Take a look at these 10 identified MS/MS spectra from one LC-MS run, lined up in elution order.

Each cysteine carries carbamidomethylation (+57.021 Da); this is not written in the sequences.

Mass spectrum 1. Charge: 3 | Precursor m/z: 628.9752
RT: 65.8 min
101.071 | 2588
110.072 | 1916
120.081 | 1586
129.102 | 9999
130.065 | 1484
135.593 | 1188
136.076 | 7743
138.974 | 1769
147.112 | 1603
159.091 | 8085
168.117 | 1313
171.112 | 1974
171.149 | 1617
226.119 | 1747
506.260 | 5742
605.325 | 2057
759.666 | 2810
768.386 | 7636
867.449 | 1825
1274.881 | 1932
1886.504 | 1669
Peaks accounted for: [(129.102, "y1-H2O"), (159.091, "imm. W"), (136.076, "imm. Y"), (768.386, "y7"), (506.260, "y5"), (101.071, "imm. Q"), (605.325, "y6"), (867.449, "y8"), (226.119, "internal-PQ"), (147.112, "y1")]
Putative peptide: KSPQTCWQVYVSNSAK via the M+2 peak
Confidence: good, 90%
Share of listed intensity explained: 72%

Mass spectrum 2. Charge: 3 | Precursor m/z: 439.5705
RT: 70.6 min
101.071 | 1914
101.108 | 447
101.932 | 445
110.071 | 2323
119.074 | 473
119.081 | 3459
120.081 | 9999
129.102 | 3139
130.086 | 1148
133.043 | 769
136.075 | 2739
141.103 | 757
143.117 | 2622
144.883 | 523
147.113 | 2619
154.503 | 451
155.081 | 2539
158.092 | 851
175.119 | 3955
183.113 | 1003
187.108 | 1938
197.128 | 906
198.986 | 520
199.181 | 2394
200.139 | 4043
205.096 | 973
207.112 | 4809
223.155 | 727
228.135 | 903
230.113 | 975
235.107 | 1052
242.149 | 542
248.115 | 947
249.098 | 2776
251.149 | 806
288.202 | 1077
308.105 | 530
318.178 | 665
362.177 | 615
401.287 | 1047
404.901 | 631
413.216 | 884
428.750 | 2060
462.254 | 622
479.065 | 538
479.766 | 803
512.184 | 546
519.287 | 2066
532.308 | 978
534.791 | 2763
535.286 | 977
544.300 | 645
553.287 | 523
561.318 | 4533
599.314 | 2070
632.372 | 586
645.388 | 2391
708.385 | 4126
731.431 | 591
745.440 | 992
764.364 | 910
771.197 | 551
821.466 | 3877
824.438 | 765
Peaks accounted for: [(120.081, "imm. F"), (561.318, "y4"), (708.385, "y5"), (175.119, "y1"), (821.466, "y6"), (110.071, "imm. H"), (599.314, "y9-NH3++"), (101.071, "imm. Q"), (288.202, "y2"), (401.287, "y3"), (535.286, "y8-NH3++"), (230.113, "b2"), (248.115, "b4++"), (158.092, "y1-NH3"), (479.766, "y7++"), (133.043, "imm. C(cam)")]
Putative peptide: TQQHLFCLIR via the M+1 peak
Confidence: firm, 99%
Share of listed intensity explained: 38%

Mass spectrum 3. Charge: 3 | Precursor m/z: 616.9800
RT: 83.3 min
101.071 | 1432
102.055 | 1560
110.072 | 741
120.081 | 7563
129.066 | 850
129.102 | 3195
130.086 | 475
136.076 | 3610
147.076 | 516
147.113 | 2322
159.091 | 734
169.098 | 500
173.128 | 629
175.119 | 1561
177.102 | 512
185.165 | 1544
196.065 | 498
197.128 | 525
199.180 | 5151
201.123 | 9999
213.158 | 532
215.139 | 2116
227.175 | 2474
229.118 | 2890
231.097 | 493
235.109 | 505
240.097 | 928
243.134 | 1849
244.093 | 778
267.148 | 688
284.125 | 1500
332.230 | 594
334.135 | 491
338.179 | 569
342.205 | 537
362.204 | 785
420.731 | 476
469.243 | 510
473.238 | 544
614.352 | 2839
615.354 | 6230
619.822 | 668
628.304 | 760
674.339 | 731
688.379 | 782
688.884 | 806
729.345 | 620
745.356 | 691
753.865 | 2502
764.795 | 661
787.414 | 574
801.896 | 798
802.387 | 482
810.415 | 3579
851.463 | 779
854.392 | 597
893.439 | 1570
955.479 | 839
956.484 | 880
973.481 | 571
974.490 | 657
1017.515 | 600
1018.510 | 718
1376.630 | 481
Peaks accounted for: [(201.123, "a2"), (120.081, "imm. F"), (810.415, "y13++"), (129.102, "y1-H2O"), (229.118, "b2"), (753.865, "y12++"), (147.113, "y1"), (893.439, "y7"), (102.055, "imm. E"), (101.071, "imm. Q"), (956.484, "b8 M+1"), (955.479, "b8"), (801.896, "y13-NH3++"), (362.204, "y3"), (745.356, "y12-NH3++"), (729.345, "y6-NH3"), (473.238, "y4-NH3"), (342.205, "b3"), (469.243, "b8-H2O++"), (420.731, "b7++"), (130.086, "y1-NH3")]
Putative peptide: DLLNRVEDFQQQSQK via the M+1 peak
Confidence: good, 85%
Alternative assignments: another sequence or form (speculative, 15%)
Share of listed intensity explained: 47%

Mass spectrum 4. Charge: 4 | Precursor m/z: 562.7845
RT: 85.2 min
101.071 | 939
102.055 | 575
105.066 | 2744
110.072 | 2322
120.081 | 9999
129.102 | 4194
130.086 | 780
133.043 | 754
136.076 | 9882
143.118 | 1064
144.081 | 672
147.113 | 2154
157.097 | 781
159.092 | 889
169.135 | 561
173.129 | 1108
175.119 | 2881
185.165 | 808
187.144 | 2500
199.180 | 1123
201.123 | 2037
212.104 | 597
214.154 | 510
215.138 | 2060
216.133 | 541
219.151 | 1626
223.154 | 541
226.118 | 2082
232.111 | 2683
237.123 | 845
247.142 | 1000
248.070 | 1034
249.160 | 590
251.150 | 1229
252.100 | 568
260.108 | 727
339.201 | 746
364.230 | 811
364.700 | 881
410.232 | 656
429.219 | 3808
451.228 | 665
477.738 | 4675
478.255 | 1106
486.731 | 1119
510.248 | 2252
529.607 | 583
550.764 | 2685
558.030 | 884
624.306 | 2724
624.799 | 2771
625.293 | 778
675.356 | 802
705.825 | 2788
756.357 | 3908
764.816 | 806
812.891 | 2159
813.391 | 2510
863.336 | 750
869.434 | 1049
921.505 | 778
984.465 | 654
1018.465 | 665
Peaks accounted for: [(120.081, "imm. F"), (136.076, "imm. Y"), (477.738, "y7-H2O++"), (756.357, "y11++"), (429.219, "y6++"), (175.119, "y1"), (705.825, "y10++"), (624.306, "y9++"), (550.764, "y8++"), (232.111, "a2"), (813.391, "y12++ M+1"), (187.144, "internal-LT-CO"), (110.072, "imm. H"), (510.248, "b4"), (812.891, "y12++"), (215.138, "internal-LT"), (251.150, "internal-LH"), (486.731, "y7++"), (869.434, "y13++"), (101.071, "imm. Q"), (558.030, "precursor-H2O++++"), (364.700, "y5++"), (364.230, "internal-LHL"), (133.043, "a1"), (260.108, "b2"), (410.232, "b7-H2O++"), (102.055, "imm. E"), (223.154, "internal-LH-CO")]
Putative peptide: CVLHLLTYFQDERHPYR via the M+1 peak
Confidence: firm, 99%
Share of listed intensity explained: 64%

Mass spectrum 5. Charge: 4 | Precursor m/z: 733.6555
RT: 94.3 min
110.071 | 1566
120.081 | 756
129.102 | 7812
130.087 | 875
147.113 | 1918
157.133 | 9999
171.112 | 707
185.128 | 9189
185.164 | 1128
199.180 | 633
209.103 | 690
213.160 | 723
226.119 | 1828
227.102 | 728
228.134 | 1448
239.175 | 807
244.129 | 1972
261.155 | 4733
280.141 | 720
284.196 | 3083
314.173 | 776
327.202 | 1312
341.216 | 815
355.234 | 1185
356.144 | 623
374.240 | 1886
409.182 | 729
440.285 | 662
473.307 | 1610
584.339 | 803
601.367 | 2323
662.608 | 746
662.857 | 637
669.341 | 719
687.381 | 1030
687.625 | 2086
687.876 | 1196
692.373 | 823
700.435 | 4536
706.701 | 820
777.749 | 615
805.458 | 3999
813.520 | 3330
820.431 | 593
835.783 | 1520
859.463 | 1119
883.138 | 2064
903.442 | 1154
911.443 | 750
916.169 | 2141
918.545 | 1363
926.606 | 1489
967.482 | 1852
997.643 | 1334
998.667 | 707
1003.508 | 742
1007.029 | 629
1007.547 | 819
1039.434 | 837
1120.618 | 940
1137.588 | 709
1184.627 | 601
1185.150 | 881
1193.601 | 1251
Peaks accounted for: [(157.133, "a2"), (185.128, "b2"), (129.102, "y1-H2O"), (261.155, "y2"), (700.435, "y6"), (805.458, "b8"), (813.520, "y7"), (284.196, "b3"), (601.367, "y5"), (916.169, "y24+++"), (883.138, "y23+++"), (244.129, "y2-NH3"), (147.113, "y1"), (374.240, "y3"), (967.482, "b17++"), (473.307, "y4"), (110.071, "imm. H"), (835.783, "y21+++"), (926.606, "y8"), (228.134, "internal-VQ"), (918.545, "b9"), (997.643, "y9"), (327.202, "internal-VQV"), (1193.601, "b11"), (355.234, "b4"), (903.442, "b16++"), (185.164, "internal-LV-CO"), (859.463, "y22+++"), (130.087, "y1-NH3"), (692.373, "b7"), (706.701, "b19+++"), (341.216, "internal-LVQ"), (584.339, "y5-NH3"), (662.608, "y23++++"), (409.182, "internal-AAHE"), (227.102, "internal-PE"), (213.160, "internal-LV"), (280.141, "internal-AAH"), (171.112, "internal-VA"), (209.103, "internal-AH"), (440.285, "internal-LVQV"), (662.857, "y23++++ M+1"), (1007.029, "y17++"), (356.144, "internal-PEE")]
Putative peptide: ALVAAHELLCDKPEEEKALLVQVINK via the M+1 peak
Confidence: firm, 99%
Share of listed intensity explained: 83%

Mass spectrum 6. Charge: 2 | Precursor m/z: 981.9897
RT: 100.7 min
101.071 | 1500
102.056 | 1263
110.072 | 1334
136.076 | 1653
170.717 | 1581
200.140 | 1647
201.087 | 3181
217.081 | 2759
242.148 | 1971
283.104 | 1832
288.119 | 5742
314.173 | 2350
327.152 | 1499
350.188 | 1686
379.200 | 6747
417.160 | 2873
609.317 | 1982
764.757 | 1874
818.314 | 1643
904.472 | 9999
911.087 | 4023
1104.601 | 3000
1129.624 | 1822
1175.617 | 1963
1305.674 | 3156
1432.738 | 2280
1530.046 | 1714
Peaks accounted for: [(904.472, "y8"), (379.200, "y3"), (288.119, "b3"), (201.087, "internal-EA"), (1104.601, "y10"), (417.160, "b4"), (217.081, "b2"), (314.173, "internal-AEL"), (1432.738, "y13"), (242.148, "internal-LQ"), (1175.617, "y11"), (101.071, "imm. Q"), (102.056, "imm. E")]
Putative peptide: SEAELQEASLPSEIVTMK via the M+1 peak
Confidence: good, 90%
Share of listed intensity explained: 62%

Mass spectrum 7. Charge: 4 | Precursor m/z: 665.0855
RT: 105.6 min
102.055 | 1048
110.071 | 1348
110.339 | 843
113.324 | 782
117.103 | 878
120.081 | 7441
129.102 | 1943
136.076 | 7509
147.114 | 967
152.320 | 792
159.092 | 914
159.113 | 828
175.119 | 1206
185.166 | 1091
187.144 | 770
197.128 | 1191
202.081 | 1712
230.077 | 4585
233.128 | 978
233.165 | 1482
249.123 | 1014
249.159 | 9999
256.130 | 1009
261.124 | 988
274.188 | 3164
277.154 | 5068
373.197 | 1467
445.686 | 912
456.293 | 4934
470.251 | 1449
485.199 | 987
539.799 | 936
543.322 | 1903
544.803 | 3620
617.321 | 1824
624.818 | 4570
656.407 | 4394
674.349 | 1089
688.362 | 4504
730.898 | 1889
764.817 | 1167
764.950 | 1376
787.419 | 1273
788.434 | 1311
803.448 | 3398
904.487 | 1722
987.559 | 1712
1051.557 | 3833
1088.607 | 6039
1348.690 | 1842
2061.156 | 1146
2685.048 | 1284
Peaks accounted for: [(120.081, "imm. F"), (1088.607, "y9"), (230.077, "b2"), (624.818, "y10++"), (544.803, "y9++"), (129.102, "y1-H2O"), (730.898, "y12++"), (202.081, "a2"), (470.251, "y3"), (110.071, "imm. H"), (674.349, "y11++"), (256.130, "internal-PAS"), (485.199, "b5-H2O"), (147.114, "y1"), (159.092, "imm. W")]
Putative peptide: NDSSVFTSSGTLIVCPASLIHHWK via the M+1 peak
Confidence: good, 90%
Share of listed intensity explained: 33%

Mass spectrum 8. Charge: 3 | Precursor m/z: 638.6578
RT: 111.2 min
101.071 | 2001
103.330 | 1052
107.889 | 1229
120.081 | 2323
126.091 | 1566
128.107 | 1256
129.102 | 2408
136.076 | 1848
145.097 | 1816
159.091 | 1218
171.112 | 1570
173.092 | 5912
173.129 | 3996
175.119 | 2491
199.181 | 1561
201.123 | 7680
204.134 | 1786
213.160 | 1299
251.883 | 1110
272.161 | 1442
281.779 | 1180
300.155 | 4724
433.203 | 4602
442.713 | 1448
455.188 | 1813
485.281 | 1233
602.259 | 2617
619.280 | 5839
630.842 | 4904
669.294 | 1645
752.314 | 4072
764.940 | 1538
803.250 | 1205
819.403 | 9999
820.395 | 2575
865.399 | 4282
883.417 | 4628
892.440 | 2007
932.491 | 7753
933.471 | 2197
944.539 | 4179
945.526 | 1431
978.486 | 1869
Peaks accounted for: [(819.403, "y7"), (932.491, "y8"), (201.123, "b2"), (619.280, "y5"), (883.417, "b8"), (433.203, "y4"), (865.399, "b8-H2O"), (173.129, "a2"), (602.259, "y5-NH3"), (129.102, "y1-H2O"), (455.188, "internal-PENN"), (204.134, "y2"), (213.160, "internal-VI"), (159.091, "imm. W")]
Putative peptide: VTIDPENNVISIWNN[+0.9840]GK
Confidence: good, 85%
Alternative assignments: another sequence or form (speculative, 15%)
Share of listed intensity explained: 49%

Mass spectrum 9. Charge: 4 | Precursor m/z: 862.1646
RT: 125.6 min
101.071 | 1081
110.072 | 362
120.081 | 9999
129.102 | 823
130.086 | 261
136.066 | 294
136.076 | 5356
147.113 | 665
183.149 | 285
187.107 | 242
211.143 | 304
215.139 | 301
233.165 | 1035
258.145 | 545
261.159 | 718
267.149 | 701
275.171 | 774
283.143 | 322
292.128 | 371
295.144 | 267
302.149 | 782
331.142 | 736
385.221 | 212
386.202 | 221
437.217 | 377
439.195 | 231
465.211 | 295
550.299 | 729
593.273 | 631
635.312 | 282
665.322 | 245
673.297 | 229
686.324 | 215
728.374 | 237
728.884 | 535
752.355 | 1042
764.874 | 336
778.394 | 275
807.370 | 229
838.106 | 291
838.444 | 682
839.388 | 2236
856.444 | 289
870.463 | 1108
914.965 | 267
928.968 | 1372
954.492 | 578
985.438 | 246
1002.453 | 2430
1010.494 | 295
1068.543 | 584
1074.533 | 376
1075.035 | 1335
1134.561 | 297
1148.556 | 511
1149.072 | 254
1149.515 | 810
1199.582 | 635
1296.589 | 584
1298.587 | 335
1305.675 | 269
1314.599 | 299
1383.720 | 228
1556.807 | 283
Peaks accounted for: [(120.081, "imm. F"), (136.076, "imm. Y"), (1002.453, "y8"), (839.388, "y7"), (928.968, "b16++"), (1075.035, "b18++ M+1"), (101.071, "imm. Q"), (752.355, "y6"), (233.165, "a2"), (129.102, "y1-H2O"), (1149.515, "y9"), (302.149, "internal-PGF"), (275.171, "y2"), (550.299, "y4"), (261.159, "b2"), (267.149, "internal-FF-CO"), (147.113, "y1"), (1199.582, "b10"), (593.273, "internal-PGFYQ"), (1068.543, "b9"), (1296.589, "y10"), (954.492, "b8"), (258.145, "y2-NH3"), (1074.533, "b18++"), (292.128, "internal-YQ"), (110.072, "imm. H"), (211.143, "internal-LP"), (1314.599, "b11"), (465.211, "internal-PGFY"), (1010.494, "b17++"), (183.149, "internal-LP-CO"), (778.394, "b13++"), (295.144, "internal-FF"), (130.086, "y1-NH3"), (985.438, "y8-NH3"), (665.322, "y5"), (439.195, "internal-FYQ"), (386.202, "y3-NH3"), (385.221, "y3-H2O")]
Putative peptide: FLLSHENLNMDKLPGFYQFFYSSDFQQK via the M+2 peak
Confidence: good, 95%
Alternative assignments: FLLSHENLNMDKLPGFYQ[+0.9840]FFYSSDFQQK via the M+1 peak (speculative, 5%)
Share of listed intensity explained: 81%

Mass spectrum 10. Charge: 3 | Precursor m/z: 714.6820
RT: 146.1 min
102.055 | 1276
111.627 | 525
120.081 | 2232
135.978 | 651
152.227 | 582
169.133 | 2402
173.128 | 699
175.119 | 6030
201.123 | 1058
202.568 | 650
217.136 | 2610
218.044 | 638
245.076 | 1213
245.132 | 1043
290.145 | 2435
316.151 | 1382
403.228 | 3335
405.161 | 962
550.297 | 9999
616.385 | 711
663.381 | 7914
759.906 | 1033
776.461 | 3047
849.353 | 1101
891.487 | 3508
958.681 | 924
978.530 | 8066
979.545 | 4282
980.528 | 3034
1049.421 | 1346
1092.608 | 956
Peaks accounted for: [(550.297, "y4"), (978.530, "y8"), (663.381, "y5"), (175.119, "y1"), (891.487, "y7"), (403.228, "y3"), (776.461, "y6"), (217.136, "a2"), (290.145, "y2"), (120.081, "imm. F"), (316.151, "internal-LSD"), (1049.421, "b9"), (102.055, "imm. E"), (245.076, "internal-ED"), (849.353, "b7"), (201.123, "internal-SL"), (245.132, "b2"), (405.161, "b3"), (173.128, "internal-SL-CO")]
Putative peptide: IMCSLEDEALSDLLFLDR via the M+2 peak
Confidence: firm, 99%
Share of listed intensity explained: 78%

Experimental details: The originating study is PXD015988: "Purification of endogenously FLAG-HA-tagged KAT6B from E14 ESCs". Sample origin: Mus musculus. Recorded for this sample: strain: E14 embryonic stem cells; material: nuclear extract; genotype: endogenous N-terminal FLAG-HA-tagged Kat6b; treatment: FLAG affinity purification, bait KAT6B; extract: anti-FLAG pull-down eluate, in-gel trypsin digest. Proteins were proteolysed with trypsin. Instrument = Orbitrap Fusion Lumos; fragmentation = HCD.